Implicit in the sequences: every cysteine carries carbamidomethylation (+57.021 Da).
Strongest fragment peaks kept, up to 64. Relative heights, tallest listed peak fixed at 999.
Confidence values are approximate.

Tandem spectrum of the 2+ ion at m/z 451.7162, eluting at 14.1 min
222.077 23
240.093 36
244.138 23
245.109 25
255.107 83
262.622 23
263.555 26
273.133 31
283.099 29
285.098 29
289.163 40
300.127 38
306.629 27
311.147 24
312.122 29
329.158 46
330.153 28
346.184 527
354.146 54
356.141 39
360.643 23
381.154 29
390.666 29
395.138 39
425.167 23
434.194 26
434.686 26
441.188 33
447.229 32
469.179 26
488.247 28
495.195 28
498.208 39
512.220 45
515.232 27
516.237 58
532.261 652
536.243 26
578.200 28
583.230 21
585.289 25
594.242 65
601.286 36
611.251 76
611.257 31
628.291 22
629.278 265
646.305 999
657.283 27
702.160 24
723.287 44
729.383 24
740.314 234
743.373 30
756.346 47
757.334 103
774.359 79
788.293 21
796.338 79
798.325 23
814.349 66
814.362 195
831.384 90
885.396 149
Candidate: AGQNWGNR
P(correct): 99%
Mods: none; Molecular formula: C37H55N15O12; Calculated mass: 901.4155 Da; Precursor mass error: +2.6 ppm; Matched intensity: 60%; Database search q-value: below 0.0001; Protein: UvrABC system protein C (uvrC, Q9A4F3); Position in protein: 293-300
Interpreted peaks:
y2	289.163
y3	346.184
y4	532.261
y5	646.305
y6	774.359
y7	831.384
y3-17	329.158
y4-17	515.232
y5-17	629.278
y6-17	757.334
y7-17	814.362
b4-17	354.146
internal GQN	300.127

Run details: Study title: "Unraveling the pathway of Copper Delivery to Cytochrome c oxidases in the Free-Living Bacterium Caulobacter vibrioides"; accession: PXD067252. Derived from Caulobacter vibrioides NA1000. Protease for the digest: trypsin. Acquired on timsTOF Pro.